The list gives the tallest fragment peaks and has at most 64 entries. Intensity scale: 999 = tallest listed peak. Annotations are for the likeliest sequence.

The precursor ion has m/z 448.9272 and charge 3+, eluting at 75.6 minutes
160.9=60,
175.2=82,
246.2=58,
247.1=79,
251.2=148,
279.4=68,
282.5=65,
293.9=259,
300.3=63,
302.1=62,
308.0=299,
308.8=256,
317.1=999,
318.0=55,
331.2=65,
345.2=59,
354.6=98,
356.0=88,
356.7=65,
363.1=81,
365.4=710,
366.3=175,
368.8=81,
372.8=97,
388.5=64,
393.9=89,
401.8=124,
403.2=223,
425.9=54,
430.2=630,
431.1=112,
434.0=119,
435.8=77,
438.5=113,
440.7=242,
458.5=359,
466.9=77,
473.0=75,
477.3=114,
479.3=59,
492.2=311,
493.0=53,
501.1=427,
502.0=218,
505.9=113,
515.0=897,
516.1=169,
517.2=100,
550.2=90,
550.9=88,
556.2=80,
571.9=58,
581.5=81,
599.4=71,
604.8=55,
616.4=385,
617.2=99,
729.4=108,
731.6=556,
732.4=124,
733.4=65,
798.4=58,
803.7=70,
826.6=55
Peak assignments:
y3: 317.1
b8(2+): 515.0
b6(2+): 365.4
y4: 430.2
y6: 731.6
b4: 501.1
y5: 616.4
b7(2+): 458.5
b5(2+): 308.0
b2 or b4(2+): 251.2
y6 iso1: 732.4
b8-H2O(2+): 505.9
y4 iso1: 431.1
b6: 729.4
b9(2+): 550.2
y1: 175.2
y5-NH3: 599.4
y8(2+): 479.3
y2: 246.2
Proposed peptides: {"HLHLLDWLAAR": "high, 99%"}
Modified residues: none; Mass error: +10.0 ppm; Bond coverage: 8 of 10; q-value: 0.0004; Source protein: Acetylgalactosaminyl-O-glycosyl-glycoprotein beta-1,3-N-acetylglucosaminyltransferase (B3GNT6, Q6ZMB0); Observed mass: 1343.760 Da; Stretches of unproven order: H1-H3

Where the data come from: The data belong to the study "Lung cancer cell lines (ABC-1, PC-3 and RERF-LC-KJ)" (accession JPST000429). Derived from Homo sapiens. Sample conditions: strain: ABC-1; material: cells; health: lung adenocarcinoma. The digest was prepared with trypsin. Fragment spectra were generated by CID and measured on LTQ Orbitrap. Fragment m/z values are accurate only to about 0.5.